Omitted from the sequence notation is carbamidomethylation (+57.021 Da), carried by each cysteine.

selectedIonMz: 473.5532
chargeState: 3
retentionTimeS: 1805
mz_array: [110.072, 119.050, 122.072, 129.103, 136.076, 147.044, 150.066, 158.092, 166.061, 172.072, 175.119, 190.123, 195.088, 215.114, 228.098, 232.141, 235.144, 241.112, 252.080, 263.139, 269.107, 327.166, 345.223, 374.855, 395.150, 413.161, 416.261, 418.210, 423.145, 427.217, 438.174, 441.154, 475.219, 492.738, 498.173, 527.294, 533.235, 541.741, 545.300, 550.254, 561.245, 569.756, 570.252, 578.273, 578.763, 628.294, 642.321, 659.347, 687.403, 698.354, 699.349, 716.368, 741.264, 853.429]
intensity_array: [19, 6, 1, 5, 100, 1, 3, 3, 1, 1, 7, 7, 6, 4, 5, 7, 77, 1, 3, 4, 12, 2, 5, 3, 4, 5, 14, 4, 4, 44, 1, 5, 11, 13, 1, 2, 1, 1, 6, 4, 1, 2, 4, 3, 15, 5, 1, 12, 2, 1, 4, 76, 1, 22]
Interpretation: YVGN[Deamidated]MHGNEALGR
Confidence in the match: 99%
Calculated monoisotopic mass: 1417.6408 Da | Precursor mass error: -2.2 ppm | Share of listed intensity explained: 87% | Protein match: Carboxypeptidase N catalytic chain (CPN1, P15169) | Measured neutral mass: 1417.638 Da
Fragment annotation: 175.119 [y1] | 232.141 [y2] | 345.223 [y3] | 416.261 [y4] | 545.300 [y5] | 659.347 [y6] | 716.368 [y7] | 853.429 [y8] | 427.217 [y8++] | 492.738 [y9++] | 550.254 [y10++] | 578.763 [y11++] | 628.294 [y12++] | 263.139 [b2] | 158.092 [y1-NH3] | 215.114 [y2-NH3] | 527.294 [y5-H2O] | 642.321 [y6-NH3] | 698.354 [y7-H2O] | 699.349 [y7-NH3] | 418.210 [y8-H2O++] | 541.741 [y10-NH3++] | 569.756 [y11-H2O++] | 570.252 [y11-NH3++] | 235.144 [a2] | 172.072 [GN internal] | 195.088 [HG internal] | 241.112 [MH-CO internal] | 269.107 [MH internal] | 438.174 [HGNE internal] | 441.154 [GN[Deamidated]MH internal] | 110.072 [imm(H)] | 136.076 [imm(Y)]

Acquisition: Sample source (organism): Homo sapiens. The protease here was trypsin. Ions fragmented via HCD.